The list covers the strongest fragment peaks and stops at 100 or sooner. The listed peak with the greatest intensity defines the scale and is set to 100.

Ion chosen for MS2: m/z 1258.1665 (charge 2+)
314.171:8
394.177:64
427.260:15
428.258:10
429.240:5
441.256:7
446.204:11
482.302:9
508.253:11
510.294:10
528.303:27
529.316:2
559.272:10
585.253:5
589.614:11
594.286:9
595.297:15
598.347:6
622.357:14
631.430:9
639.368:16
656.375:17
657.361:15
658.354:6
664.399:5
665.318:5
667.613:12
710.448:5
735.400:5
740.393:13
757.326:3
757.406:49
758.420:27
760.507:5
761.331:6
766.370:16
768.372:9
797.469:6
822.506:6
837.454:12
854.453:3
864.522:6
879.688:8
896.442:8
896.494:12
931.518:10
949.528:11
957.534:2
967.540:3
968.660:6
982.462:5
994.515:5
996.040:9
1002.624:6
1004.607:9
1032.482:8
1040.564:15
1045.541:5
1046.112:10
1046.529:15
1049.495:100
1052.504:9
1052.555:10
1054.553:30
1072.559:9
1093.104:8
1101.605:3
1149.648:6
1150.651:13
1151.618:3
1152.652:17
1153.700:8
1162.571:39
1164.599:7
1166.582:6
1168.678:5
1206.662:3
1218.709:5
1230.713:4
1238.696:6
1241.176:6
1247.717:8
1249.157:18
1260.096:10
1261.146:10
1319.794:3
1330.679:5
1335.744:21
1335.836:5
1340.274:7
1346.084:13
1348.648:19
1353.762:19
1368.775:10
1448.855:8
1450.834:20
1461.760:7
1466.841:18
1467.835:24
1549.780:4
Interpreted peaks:
m/z 314.171: b(3)
m/z 394.177: y(3)
m/z 427.260: b(4)
m/z 510.294: b(5)-H2O
m/z 528.303: b(5)
m/z 594.286: y(5)
m/z 665.318: y(6)
m/z 740.393: b(7)-NH3
m/z 757.406: b(7)
m/z 766.370: y(7)
m/z 854.453: b(8)
m/z 949.528: b(9)-H2O
m/z 967.540: b(9)
m/z 994.515: y(19)++
m/z 1032.482: y(10)-NH3
m/z 1049.495: y(10)
m/z 1101.605: y(21)++
m/z 1149.648: b(11)-H2O
m/z 1150.651: b(11)-NH3
m/z 1162.571: y(11)
m/z 1249.157: precursor-H2O++
m/z 1330.679: y(13)-H2O
m/z 1335.744: b(13)-H2O
m/z 1353.762: b(13)
m/z 1448.855: b(14)-H2O
m/z 1461.760: y(14)
m/z 1466.841: b(14)
m/z 1467.835: b(14) 13C
Best match: DVVLTQTPLSLSVIPGETASISC[+57.0215]K
Est. probability: 0.99
Other possibilities: none close
Calculated monoisotopic mass: 2514.3251 Da; Precursor error: -2.6 ppm; Bonds covered: 13 of 23; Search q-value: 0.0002; Order not fixed by the main ion series: D1-V3, Q6-T7, L11-V13, P15-E17, S20-I21, S22-K24

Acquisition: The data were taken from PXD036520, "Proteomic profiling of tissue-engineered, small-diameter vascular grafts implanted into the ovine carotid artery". This sample is of Ovis aries origin. Digestion: trypsin. The data come from timsTOF Pro.